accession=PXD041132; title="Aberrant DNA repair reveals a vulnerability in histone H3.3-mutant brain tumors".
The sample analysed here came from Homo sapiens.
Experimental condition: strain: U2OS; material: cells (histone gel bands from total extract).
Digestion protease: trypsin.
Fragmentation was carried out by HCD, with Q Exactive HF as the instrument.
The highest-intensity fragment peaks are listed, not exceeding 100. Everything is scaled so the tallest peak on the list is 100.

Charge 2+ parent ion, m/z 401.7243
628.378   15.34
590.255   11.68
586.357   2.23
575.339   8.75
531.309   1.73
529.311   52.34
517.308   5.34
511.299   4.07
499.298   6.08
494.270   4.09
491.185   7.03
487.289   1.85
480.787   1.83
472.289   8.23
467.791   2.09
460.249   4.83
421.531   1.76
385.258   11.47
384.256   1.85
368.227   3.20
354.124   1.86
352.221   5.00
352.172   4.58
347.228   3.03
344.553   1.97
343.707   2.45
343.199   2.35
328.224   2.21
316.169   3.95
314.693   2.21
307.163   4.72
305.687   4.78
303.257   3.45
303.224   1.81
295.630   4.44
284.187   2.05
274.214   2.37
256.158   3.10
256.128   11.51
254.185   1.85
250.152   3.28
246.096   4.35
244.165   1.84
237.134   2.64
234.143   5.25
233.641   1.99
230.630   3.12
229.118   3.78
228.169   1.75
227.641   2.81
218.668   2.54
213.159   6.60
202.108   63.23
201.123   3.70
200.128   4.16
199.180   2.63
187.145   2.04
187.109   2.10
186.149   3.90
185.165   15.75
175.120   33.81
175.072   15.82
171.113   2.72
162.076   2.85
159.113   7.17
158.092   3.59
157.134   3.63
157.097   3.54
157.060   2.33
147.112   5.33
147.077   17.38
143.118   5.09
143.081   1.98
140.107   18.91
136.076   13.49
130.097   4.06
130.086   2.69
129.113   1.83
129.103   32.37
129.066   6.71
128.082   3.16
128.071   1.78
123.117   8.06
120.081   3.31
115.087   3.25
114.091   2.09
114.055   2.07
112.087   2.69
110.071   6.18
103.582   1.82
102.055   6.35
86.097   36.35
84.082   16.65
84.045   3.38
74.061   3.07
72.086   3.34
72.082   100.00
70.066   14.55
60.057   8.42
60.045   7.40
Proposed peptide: SSVGSPLR
Estimated confidence: high, 95%
Competing matches: none in contention
Elemental formula: C33H59N11O12; Precursor error: -0.5 ppm; Bonds covered: 5 of 7; Taxon: Homo sapiens; Measured neutral mass: 801.434 Da; Residues the ladder does not order: P6-L7
Fragment matches: 60.045 = a1, 70.066 = immonium P, 72.082 = immonium V, 86.097 = immonium L/I, 112.087 = immonium R-NH3, 129.103 = internal VG-CO, 129.113 = immonium R, 147.077 = a2, 157.060 = b2-H2O, 157.097 = internal VG, 158.092 = y1-NH3, 159.113 = internal SV-CO, 175.072 = b2, 175.120 = y1, 187.109 = internal SV, 227.641 = y4-H2O^2, 256.128 = b3-H2O, 305.687 = y6-H2O^2, 314.693 = y6^2, 368.227 = y3-NH3, 385.258 = y3, 472.289 = y4, 511.299 = y5-H2O, 529.311 = y5, 628.378 = y6